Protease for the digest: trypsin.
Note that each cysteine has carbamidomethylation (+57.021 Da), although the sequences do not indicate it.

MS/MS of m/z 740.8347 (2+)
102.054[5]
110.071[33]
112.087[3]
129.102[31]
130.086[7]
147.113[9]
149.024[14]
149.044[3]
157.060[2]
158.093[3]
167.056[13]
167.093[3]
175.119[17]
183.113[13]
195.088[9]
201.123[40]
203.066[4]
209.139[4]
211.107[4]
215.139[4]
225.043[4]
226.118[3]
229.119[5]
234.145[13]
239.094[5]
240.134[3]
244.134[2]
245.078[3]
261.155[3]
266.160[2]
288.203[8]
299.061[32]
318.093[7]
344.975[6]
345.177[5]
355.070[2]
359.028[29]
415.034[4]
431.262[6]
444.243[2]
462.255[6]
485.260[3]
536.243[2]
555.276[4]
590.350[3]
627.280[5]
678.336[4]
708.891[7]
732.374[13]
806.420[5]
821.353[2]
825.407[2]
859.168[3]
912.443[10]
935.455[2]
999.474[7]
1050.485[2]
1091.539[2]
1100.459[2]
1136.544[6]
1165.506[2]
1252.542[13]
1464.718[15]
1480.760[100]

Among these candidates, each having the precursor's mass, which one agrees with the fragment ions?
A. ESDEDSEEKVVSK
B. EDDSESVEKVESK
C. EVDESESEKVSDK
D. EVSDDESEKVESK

Chosen: D (EVSDDESEKVESK). Matched b and y ions stand at 2 for A, 5 for B, 3 for C and 10 for D.

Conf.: high
Peak labels: 102.054 [a1], 129.102 [y1-H2O], 130.086 [y1-NH3], 147.113 [y1], 201.123 [a2], 211.107 [b2-H2O], 229.119 [b2], 234.145 [y2], 318.093 [int(SDD)], 345.177 [y3-H2O], 444.243 [y4-H2O], 462.255 [y4], 590.350 [y5], 806.420 [y7], 935.455 [y8], 1050.485 [y9], 1100.459 [b10-H2O], 1165.506 [y10], 1252.542 [y11]